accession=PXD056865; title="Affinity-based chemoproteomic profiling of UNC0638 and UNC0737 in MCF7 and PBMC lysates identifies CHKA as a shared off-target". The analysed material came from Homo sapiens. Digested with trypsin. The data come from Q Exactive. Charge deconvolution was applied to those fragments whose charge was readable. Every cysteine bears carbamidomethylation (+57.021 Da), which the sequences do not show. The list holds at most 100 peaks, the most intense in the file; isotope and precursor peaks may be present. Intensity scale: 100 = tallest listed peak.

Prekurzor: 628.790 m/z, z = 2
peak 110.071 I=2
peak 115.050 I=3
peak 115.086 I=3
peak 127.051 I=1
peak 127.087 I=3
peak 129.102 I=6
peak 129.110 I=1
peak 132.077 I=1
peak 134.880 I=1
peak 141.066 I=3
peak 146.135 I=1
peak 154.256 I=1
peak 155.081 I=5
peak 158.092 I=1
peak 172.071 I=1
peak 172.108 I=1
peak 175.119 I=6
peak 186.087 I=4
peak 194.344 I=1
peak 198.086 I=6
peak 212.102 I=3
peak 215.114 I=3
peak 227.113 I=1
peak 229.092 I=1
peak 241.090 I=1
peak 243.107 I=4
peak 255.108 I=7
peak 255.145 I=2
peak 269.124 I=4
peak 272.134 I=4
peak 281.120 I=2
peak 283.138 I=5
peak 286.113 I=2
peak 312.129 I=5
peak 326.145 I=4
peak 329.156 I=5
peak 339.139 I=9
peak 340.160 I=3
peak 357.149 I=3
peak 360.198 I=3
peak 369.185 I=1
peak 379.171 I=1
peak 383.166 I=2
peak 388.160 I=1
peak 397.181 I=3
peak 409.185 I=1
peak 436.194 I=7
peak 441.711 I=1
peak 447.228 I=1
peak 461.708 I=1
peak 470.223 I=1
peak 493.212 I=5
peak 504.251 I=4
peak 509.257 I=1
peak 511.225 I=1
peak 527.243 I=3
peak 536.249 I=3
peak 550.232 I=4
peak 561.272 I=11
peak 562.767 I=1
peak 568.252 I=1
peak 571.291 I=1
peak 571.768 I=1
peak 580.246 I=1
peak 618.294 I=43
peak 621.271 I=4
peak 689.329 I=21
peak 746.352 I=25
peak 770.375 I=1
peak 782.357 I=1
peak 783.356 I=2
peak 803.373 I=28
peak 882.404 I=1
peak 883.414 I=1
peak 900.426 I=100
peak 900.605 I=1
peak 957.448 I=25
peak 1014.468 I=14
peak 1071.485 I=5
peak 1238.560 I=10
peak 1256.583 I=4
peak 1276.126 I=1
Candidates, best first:
#1 GGAGGGPGGAGGGSGQR - confident, 99%
Mods: none | Theoretical neutral mass: 1255.5654 Da | Intensity explained: 81% | Bonds covered: 14 of 16 | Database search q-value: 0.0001
Peaks accounted for: b2 at 115.050 | GP-CO internal at 127.087 | GP internal at 155.081 | a3 at 158.092 | GGG internal at 172.071 | y1 at 175.119 | b3 at 186.087 | GGP internal at 212.102 | a4 at 215.114 | b4 at 243.107 | GGGP internal at 269.124 | PGGA internal at 283.138 | a6 at 329.156 | b6-H2O at 339.139 | PGGAG internal at 340.160 | b6 at 357.149 | y3 at 360.198 | PGGAGG internal at 397.181 | b7-H2O at 436.194 | y11-H2O++ at 441.711 | y4 at 447.228 | y12-H2O++ at 470.223 | b8-H2O at 493.212 | y5 at 504.251 | b8 at 511.225 | y14-H2O++ at 527.243 | y14++ at 536.249 | b9-H2O at 550.232 | y6 at 561.272 | y15-H2O++ at 562.767 | y15++ at 571.768 | y7 at 618.294 | b10-H2O at 621.271 | y8 at 689.329 | y9 at 746.352 | y10 at 803.373 | y11 at 900.426 | y12 at 957.448 | y13 at 1014.468 | y14 at 1071.485